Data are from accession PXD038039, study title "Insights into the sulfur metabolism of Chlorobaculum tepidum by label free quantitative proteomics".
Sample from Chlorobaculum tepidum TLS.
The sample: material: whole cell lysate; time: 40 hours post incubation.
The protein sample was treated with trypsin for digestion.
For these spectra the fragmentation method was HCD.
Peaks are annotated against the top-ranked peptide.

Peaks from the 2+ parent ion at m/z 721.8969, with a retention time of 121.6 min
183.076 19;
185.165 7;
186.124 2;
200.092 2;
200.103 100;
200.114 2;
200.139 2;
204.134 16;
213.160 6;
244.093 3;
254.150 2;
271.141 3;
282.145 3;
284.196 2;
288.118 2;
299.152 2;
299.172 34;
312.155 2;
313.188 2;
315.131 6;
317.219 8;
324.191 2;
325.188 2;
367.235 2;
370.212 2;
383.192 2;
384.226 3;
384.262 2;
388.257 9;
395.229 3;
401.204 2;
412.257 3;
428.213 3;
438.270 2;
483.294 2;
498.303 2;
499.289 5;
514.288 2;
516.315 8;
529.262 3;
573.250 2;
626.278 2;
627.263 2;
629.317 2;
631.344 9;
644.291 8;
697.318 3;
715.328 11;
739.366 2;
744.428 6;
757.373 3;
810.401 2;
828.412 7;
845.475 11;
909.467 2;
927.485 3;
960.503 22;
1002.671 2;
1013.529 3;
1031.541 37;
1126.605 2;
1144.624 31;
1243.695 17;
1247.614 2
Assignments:
200.103	b2
1031.541	y10
299.172	b3
1144.624	y11
960.503	y9
183.076	b2-NH3
1243.695	y12
204.134	y2
845.475	y8
631.344	y6
388.257	y4
317.219	y3
516.315	y5
185.165	int. VL-CO
213.160	int. VL
744.428	y7
315.131	int. DQA
499.289	y5-NH3
282.145	b3-NH3
412.257	b4
927.485	b9
1013.529	y10-H2O
395.229	b4-NH3
244.093	int. DQ
428.213	int. LDQA
284.196	int. VLA
186.124	y2-H2O
1126.605	y11-H2O
313.188	int. QAI
384.262	a4
401.204	int. LADT
288.118	int. ADT
370.212	int. QAIG
909.467	b9-H2O
483.294	b5
Suggested sequence: AQVLADTLDQAIGK
Estimated confidence: 99%
Other possibilities: none found
Modified residues: none
Mass error: +1.1 ppm
Share of listed intensity explained: 83%
Backbone bonds with an ion: 11 of 13
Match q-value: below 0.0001
From protein: Isocitrate dehydrogenase [NADP] (icd, Q8KFH5)
Taxon: Chlorobaculum tepidum
Measured neutral mass: 1441.779 Da
Residues the ladder does not order: A1-Q2, G13-K14